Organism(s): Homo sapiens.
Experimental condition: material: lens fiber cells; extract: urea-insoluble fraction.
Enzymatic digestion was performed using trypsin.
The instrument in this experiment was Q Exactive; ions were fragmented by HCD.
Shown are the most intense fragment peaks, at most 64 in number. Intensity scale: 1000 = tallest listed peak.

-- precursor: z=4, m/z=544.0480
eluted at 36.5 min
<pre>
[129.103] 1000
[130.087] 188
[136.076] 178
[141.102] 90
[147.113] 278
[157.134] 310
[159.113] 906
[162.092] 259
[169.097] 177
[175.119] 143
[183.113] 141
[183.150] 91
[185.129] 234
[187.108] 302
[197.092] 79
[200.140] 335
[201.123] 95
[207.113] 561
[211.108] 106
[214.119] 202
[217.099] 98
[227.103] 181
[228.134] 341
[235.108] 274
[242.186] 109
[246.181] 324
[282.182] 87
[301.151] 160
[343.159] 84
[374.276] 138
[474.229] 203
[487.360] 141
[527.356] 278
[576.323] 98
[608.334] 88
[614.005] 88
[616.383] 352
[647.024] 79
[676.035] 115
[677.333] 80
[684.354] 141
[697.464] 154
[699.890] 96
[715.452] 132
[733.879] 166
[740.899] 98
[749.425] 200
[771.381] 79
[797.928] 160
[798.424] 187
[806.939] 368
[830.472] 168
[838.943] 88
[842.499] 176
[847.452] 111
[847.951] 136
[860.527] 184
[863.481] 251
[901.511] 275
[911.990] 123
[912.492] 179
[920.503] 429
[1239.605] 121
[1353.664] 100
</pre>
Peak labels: 147.11 is y1, 246.18 is y2, 374.28 is y3, 487.36 is y4, 842.50 is y7, 699.89 is y11^2, 749.43 is y12^2, 806.94 is y13^2, 863.48 is y14^2, 920.50 is y15^2, 614.01 is y15^3, 647.02 is y16^3, 676.04 is y17^3, 235.11 is b2, 129.10 is y1-18, 130.09 is y1-17, 797.93 is y13-18^2, 798.42 is y13-17^2, 911.99 is y15-17^2, 217.10 is b2-18, 207.11 is a2, 301.15 is internal SVN, 343.16 is internal NLD, 912.49 is y15-17^2 isotope
Possible identities:
#1 FSVNLDVKH[Carbamidomethyl]FSPEELKVK [55%]
#2 FSVNLDVK[Carbamidomethyl]HFSPEELKVK [15%]
#3 none of these [30%]
Too few site-determining ions to place the modification firmly.
Observed mass: 2172.163 Da